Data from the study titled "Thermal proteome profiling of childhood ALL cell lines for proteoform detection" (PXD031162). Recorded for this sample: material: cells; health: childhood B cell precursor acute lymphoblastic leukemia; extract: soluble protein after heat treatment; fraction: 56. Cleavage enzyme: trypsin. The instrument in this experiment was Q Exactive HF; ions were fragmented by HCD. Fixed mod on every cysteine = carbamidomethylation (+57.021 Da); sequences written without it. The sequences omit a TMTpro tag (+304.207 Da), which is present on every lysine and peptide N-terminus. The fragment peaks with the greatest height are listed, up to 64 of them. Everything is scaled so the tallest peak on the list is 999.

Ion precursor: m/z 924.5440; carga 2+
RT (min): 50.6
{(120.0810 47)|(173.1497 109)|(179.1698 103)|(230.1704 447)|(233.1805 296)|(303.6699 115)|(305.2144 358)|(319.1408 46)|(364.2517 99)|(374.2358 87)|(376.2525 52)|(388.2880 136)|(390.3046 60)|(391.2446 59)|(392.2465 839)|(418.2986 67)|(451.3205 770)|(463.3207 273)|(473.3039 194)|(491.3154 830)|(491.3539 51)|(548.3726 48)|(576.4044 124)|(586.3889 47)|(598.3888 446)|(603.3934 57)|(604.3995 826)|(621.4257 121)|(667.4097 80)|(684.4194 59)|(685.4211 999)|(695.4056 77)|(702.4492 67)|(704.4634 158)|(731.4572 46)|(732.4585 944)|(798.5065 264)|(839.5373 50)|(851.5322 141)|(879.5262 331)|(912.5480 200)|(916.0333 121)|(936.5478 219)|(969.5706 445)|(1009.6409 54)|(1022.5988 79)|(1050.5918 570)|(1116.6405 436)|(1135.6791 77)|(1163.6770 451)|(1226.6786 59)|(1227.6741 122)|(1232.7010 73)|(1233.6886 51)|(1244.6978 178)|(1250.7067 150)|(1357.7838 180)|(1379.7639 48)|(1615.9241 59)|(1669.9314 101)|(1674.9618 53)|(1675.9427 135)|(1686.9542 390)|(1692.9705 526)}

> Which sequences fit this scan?
1. SVLQFGNISFK | 0.99

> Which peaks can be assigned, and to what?
120.0810 [imm F]; 305.2144 [intact tag]; 319.1408 [int(FGN)]; 364.2517 [a1]; 392.2465 [b1]; 451.3205 [y1]; 463.3207 [a2]; 473.3039 [b2-H2O]; 491.3154 [b2]; 576.4044 [a3]; 586.3889 [b3-H2O]; 598.3888 [y2]; 604.3995 [b3]; 667.4097 [y3-H2O]; 685.4211 [y3]; 704.4634 [a4]; 732.4585 [b4]; 798.5065 [y4]; 851.5322 [a5]; 879.5262 [b5]; 912.5480 [y5]; 916.0333 [p-NH3(2+)]; 936.5478 [b6]; 969.5706 [y6]; 1022.5988 [a7]; 1050.5918 [b7]; 1116.6405 [y7]; 1135.6791 [a8]; 1163.6770 [b8]; 1226.6786 [y8-H2O]; 1227.6741 [y8-NH3]; 1232.7010 [b9-H2O]; 1233.6886 [b9-NH3]; 1244.6978 [y8]; 1250.7067 [b9]; 1357.7838 [y9]; 1379.7639 [b10-H2O]

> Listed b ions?
b1, b2, b3, b4, b5, b6, b7, b8 and b9.

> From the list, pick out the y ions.
y1, y2, y3, y4, y5, y6, y7, y8 and y9.

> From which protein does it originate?
Myosin-10 (MYH10, P35580), residues 352 to 362.

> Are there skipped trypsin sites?
No missed sites.